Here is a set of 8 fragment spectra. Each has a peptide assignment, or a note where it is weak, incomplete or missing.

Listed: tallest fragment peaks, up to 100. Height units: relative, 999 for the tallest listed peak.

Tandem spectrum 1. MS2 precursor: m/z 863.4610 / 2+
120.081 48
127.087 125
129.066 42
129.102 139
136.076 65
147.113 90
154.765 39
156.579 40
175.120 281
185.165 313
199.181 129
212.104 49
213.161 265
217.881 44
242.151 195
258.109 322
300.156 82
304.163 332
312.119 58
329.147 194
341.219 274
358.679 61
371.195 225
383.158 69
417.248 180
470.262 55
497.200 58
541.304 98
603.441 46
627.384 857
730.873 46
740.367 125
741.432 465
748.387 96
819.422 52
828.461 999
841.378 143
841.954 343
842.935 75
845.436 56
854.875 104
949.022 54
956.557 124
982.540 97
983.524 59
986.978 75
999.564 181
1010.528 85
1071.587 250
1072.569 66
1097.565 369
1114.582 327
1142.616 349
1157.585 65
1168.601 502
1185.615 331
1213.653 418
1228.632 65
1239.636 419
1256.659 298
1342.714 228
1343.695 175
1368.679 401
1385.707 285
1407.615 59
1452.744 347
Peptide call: VLQEAADK[Carbamyl]SNPLIER (90%)
PTMs: carbamylation on K8 | Intensity explained: 65% | Precursor neutral mass: 1724.907 Da
Explained peaks: {"175.12": "y1", "185.17": "a2", "212.10": "int(NP)", "213.16": "b2", "242.15": "int(LQ)", "258.11": "int(QE)", "304.16": "y2", "329.15": "int(QEA)", "341.22": "b3", "371.20": "int(LQE)", "417.25": "y3", "470.26": "b4", "541.30": "b5", "627.38": "y5", "741.43": "y6", "748.39": "y13-H2O²⁺", "828.46": "y7", "982.54": "y8-NH3", "999.56": "y8", "1097.57": "y9-NH3", "1114.58": "y9", "1168.60": "y10-NH3", "1185.62": "y10", "1239.64": "y11-NH3", "1256.66": "y11", "1368.68": "y12-NH3", "1385.71": "y12"}

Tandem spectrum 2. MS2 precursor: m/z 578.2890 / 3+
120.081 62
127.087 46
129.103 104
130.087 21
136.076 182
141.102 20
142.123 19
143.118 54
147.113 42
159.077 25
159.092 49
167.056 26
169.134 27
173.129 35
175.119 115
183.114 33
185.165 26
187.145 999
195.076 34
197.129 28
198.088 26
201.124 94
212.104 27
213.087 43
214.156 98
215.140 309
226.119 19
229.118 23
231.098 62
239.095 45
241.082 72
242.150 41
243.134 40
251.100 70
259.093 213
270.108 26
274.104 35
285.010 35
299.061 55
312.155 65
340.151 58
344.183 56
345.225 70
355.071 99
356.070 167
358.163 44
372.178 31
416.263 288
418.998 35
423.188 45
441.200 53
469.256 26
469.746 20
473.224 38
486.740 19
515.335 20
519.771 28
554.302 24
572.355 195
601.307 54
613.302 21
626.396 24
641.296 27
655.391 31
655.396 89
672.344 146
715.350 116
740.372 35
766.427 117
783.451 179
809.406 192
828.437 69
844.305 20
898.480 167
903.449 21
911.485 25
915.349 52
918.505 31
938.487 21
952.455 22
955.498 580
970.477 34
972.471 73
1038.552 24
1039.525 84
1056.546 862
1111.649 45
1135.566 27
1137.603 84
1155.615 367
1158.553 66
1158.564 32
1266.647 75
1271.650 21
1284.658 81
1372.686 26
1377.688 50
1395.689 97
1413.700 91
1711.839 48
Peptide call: QSAATLWYHANTPNR picked at isotope +3 (90%)
PTMs: none | Intensity explained: 12% | Precursor neutral mass: 1731.845 Da (M+3 peak)
Explained peaks: {"136.08": "Imm-Y", "159.09": "Imm-W", "175.12": "y1", "198.09": "b2-H2O", "270.11": "b3-NH3", "469.26": "y4-H2O", "486.74": "y8²⁺", "554.30": "b6-H2O", "601.31": "y5", "613.30": "b11-H2O²⁺", "672.34": "y6", "740.37": "b7-H2O", "809.41": "y7", "903.45": "b8-H2O", "972.47": "y8", "1158.55": "y9", "1372.69": "y11"}

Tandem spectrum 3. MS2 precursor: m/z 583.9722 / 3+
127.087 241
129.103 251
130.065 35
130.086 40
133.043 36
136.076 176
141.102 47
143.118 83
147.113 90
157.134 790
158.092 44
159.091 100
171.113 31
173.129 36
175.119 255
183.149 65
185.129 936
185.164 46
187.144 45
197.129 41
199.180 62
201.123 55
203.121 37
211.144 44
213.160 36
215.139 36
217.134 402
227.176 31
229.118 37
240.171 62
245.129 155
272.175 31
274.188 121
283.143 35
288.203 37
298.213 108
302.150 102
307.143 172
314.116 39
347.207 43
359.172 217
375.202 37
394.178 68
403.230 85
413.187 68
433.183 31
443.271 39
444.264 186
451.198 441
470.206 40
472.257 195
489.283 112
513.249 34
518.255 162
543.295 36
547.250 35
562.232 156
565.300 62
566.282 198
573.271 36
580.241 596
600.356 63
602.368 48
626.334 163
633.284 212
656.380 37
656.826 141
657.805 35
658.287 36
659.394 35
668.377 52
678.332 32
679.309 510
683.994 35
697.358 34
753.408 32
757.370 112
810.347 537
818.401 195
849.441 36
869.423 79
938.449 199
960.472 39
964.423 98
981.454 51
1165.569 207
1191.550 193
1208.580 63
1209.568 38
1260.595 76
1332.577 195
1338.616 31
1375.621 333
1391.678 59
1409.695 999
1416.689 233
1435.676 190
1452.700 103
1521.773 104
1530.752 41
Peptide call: AIIPFGGIK[Carbamyl]MVEGSC[Carbamidomethyl]K (90%)
PTMs: carbamylation on K9 and carbamidomethylation on C15 | Intensity explained: 45% | Precursor neutral mass: 1748.895 Da
Explained peaks: {"129.10": "y1-H2O", "130.09": "y1-NH3", "133.04": "Imm-C(cam)", "147.11": "y1", "157.13": "a2", "185.13": "b2", "298.21": "b3", "302.15": "int(PFG)", "307.14": "y2", "359.17": "int(PFGG)", "375.20": "int(FGGI)", "394.18": "y3", "433.18": "y4-H2O", "451.20": "y4", "472.26": "int(PFGGI)", "562.23": "y5-H2O", "580.24": "y5", "656.38": "b7", "678.33": "y12²⁺", "679.31": "y6", "810.35": "y7", "964.42": "y8-NH3", "981.45": "y8", "1191.55": "y11-NH3", "1208.58": "y11", "1338.62": "y12-NH3", "1435.68": "y13-NH3", "1452.70": "y13"}

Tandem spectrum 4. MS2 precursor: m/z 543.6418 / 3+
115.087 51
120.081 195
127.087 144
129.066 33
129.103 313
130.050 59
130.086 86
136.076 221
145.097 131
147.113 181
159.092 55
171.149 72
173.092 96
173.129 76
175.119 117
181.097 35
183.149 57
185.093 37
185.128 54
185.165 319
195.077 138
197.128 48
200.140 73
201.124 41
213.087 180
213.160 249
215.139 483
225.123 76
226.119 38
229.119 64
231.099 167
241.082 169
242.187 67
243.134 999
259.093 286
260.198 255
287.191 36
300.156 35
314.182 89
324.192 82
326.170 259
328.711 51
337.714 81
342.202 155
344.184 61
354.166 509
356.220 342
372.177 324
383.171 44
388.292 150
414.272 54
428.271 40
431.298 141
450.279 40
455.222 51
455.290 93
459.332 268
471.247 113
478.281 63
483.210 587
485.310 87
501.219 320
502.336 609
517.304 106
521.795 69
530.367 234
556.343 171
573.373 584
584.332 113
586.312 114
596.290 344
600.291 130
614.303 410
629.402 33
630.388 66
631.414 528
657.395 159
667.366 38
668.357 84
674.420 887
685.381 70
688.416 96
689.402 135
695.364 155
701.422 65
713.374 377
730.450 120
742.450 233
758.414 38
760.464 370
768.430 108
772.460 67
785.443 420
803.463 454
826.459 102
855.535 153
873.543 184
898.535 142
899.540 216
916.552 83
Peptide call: EELELVLETAAK[Carbamyl]LK (90%)
PTMs: carbamylation on K12 | Intensity explained: 64% | Precursor neutral mass: 1627.904 Da
Explained peaks: {"129.10": "y1-H2O", "130.09": "y1-NH3", "145.10": "int(TA-CO)", "147.11": "y1", "173.09": "int(TA)", "185.17": "int(LV-CO)", "213.16": "int(LV)", "215.14": "int(EL-CO)", "225.12": "int(EL-H2O)", "231.10": "a2", "241.08": "b2-H2O", "242.19": "y2-H2O", "243.13": "int(EL)", "259.09": "b2", "260.20": "y2", "287.19": "y5²⁺", "314.18": "int(AAK[Carbamyl])", "324.19": "int(ELV-H2O)", "328.71": "y6-H2O²⁺", "337.71": "y6²⁺", "342.20": "int(ELV)", "344.18": "a3", "354.17": "b3-H2O", "356.22": "int(LEL)", "372.18": "b3", "414.27": "y3-NH3", "431.30": "y3", "455.29": "int(LELV)", "483.21": "b4-H2O", "485.31": "y4-NH3", "501.22": "b4", "502.34": "y4", "556.34": "y5-NH3", "573.37": "y5", "586.31": "a5", "596.29": "b5-H2O", "614.30": "b5", "657.40": "y6-NH3", "674.42": "y6", "685.38": "a6", "695.36": "b6-H2O", "713.37": "b6", "803.46": "y7", "826.46": "b7", "898.54": "y8-H2O", "916.55": "y8"}

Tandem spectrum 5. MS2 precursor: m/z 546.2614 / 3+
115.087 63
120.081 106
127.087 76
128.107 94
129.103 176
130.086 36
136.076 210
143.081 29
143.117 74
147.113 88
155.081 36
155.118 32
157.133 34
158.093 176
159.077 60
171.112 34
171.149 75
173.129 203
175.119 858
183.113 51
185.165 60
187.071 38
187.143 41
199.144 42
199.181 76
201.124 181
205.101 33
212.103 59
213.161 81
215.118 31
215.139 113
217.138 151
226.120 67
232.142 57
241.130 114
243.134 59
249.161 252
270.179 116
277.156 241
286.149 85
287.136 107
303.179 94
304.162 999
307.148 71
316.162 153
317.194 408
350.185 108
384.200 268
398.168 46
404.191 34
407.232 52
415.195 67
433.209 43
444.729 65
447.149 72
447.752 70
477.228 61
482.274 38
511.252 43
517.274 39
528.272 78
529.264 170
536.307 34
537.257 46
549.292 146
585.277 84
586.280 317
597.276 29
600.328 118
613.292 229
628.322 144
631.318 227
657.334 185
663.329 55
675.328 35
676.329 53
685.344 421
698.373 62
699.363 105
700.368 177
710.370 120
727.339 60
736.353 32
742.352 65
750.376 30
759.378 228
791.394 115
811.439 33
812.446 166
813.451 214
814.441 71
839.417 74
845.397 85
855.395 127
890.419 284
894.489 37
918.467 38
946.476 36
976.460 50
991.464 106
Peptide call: [Formyl]-RAGAPFGPGANPM[Oxidation]HGR (70%); else another sequence or form (30%)
Precursor neutral mass: 1635.762 Da
Explained peaks: {"120.08": "Imm-F", "158.09": "y1-NH3", "175.12": "y1", "212.10": "int(GPG)", "215.12": "y2-NH3", "226.12": "int(GAP)", "232.14": "y2", "241.13": "b5²⁺", "307.15": "y5²⁺", "384.20": "b4", "549.29": "y5-CH4SO", "600.33": "a6", "613.29": "y5", "628.32": "b6", "685.34": "b7", "727.34": "y6", "791.39": "y8-CH4SO", "839.42": "b9", "855.40": "y8"}

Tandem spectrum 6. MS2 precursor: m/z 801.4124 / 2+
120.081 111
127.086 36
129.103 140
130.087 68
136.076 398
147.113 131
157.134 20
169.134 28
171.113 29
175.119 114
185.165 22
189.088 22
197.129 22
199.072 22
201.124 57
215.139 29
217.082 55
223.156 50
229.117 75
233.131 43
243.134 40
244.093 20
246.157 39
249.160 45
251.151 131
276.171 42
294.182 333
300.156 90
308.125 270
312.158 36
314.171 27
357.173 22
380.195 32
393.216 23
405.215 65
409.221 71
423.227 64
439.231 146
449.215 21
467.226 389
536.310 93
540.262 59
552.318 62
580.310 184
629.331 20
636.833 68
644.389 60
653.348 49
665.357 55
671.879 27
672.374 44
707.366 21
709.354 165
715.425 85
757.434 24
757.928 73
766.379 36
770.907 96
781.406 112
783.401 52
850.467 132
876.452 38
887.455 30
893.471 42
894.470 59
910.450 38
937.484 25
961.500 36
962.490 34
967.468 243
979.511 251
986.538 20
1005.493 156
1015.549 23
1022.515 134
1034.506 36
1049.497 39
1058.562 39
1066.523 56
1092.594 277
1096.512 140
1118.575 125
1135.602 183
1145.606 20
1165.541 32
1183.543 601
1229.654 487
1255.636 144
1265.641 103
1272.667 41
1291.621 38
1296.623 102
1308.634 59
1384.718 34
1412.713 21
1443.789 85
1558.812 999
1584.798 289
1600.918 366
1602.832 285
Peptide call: DTLHLEGK[Carbamyl]ELEFK (90%)
PTMs: carbamylation on K8 | Intensity explained: 33% | Organism: Enterobacter cloacae | Precursor neutral mass: 1600.810 Da
Explained peaks: {"120.08": "Imm-F", "129.10": "y1-H2O", "130.09": "y1-NH3", "147.11": "y1", "189.09": "a2", "199.07": "b2-H2O", "217.08": "b2", "276.17": "y2-H2O", "294.18": "y2", "300.16": "int(LEG)", "312.16": "b3-H2O", "380.20": "int(HLE)", "405.22": "y3-H2O", "423.23": "y3", "439.23": "a4", "449.22": "b4-H2O", "467.23": "b4", "536.31": "y4", "552.32": "a5", "580.31": "b5", "636.83": "y10²⁺", "665.36": "y5", "709.35": "b6", "766.38": "b7", "876.45": "y7-NH3", "893.47": "y7", "937.48": "b8", "1005.49": "y8-NH3", "1022.52": "y8", "1049.50": "b9-NH3", "1066.52": "b9", "1118.58": "y9-NH3", "1135.60": "y9", "1255.64": "y10-NH3", "1272.67": "y10", "1291.62": "b11-NH3", "1308.63": "b11"}

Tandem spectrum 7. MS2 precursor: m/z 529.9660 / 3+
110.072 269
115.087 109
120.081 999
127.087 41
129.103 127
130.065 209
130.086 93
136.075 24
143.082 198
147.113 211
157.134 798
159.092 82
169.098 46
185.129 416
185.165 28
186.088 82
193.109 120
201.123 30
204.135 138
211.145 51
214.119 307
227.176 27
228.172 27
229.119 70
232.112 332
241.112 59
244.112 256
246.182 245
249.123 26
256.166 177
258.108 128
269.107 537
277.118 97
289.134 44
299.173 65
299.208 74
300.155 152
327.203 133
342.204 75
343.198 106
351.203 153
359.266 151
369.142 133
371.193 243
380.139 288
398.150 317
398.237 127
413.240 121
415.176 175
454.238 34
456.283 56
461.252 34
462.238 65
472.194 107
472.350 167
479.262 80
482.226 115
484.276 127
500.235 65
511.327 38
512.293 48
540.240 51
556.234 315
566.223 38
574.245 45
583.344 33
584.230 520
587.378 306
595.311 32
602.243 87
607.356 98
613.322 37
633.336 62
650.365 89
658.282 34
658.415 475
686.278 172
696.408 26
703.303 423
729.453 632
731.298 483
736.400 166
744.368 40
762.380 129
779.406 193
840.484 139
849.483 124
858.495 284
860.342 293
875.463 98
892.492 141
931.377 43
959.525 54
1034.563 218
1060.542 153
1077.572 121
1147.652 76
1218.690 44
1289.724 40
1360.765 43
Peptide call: ALAAALGQIEK[Carbamyl]QFGK (90%)
PTMs: carbamylation on K11 | Intensity explained: 33% | Organism: Enterobacter cloacae | Precursor neutral mass: 1586.876 Da
Explained peaks: {"120.08": "Imm-F", "129.10": "y1-H2O", "130.09": "y1-NH3", "147.11": "y1", "157.13": "a2", "185.13": "b2", "204.14": "y2", "214.12": "int(AAA)", "228.17": "a3", "256.17": "b3", "299.17": "int(LGQ)", "299.21": "a4", "327.20": "b4", "351.20": "y3", "371.19": "int(QIE)", "398.24": "b5", "461.25": "y4-H2O", "462.24": "y4-NH3", "479.26": "y4", "511.33": "b6", "633.34": "y5-NH3", "650.37": "y5", "696.41": "b8", "762.38": "y6-NH3", "779.41": "y6", "875.46": "y7-NH3", "892.49": "y7", "1060.54": "y9-NH3", "1077.57": "y9"}

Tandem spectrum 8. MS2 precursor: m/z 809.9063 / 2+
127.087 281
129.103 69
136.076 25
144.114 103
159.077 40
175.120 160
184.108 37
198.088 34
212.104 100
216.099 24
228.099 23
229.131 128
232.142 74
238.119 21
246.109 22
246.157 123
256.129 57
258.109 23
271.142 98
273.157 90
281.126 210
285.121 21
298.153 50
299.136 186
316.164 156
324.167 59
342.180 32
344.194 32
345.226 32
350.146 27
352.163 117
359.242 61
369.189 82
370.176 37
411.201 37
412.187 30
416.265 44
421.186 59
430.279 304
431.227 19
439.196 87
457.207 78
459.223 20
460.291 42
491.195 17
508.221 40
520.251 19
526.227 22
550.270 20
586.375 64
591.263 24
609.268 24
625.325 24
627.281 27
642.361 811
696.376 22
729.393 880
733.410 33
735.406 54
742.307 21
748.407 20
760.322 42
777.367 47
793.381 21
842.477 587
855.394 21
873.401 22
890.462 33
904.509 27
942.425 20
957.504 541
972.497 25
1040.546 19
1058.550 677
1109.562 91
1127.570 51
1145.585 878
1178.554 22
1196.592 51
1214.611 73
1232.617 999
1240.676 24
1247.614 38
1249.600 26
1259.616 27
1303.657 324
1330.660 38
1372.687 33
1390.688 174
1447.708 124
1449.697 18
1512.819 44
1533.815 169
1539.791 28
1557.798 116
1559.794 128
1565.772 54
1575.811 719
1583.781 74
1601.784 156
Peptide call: K[Carbamyl]GSASSTDLSPDAIAR (90%)
PTMs: carbamylation on K1 | Intensity explained: 66% | Precursor neutral mass: 1617.798 Da
Explained peaks: {"144.11": "a1", "159.08": "int(SA)", "175.12": "y1", "198.09": "int(GSA-H2O)", "212.10": "b2-NH3", "216.10": "int(GSA)", "228.10": "int(SAS-H2O)", "229.13": "b2", "246.11": "int(SAS)", "246.16": "y2", "298.15": "b3-H2O", "299.14": "b3-NH3", "316.16": "b3", "359.24": "y3", "369.19": "b4-H2O", "370.18": "b4-NH3", "430.28": "y4", "457.21": "b5-NH3", "642.36": "y6", "729.39": "y7", "842.48": "y8", "873.40": "b9-NH3", "957.50": "y9", "1040.55": "y10-H2O", "1058.55": "y10", "1127.57": "y11-H2O", "1145.59": "y11", "1214.61": "y12-H2O", "1232.62": "y12", "1303.66": "y13", "1372.69": "y14-H2O", "1390.69": "y14", "1447.71": "y15"}

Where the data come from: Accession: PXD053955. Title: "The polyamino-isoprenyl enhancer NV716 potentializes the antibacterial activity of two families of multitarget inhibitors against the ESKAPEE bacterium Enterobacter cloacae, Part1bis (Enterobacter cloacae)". Origin (species): Enterobacter cloacae. For digestion, trypsin was used. Instrument = Q Exactive Plus. Charge deconvolution was applied to those fragments whose charge was readable.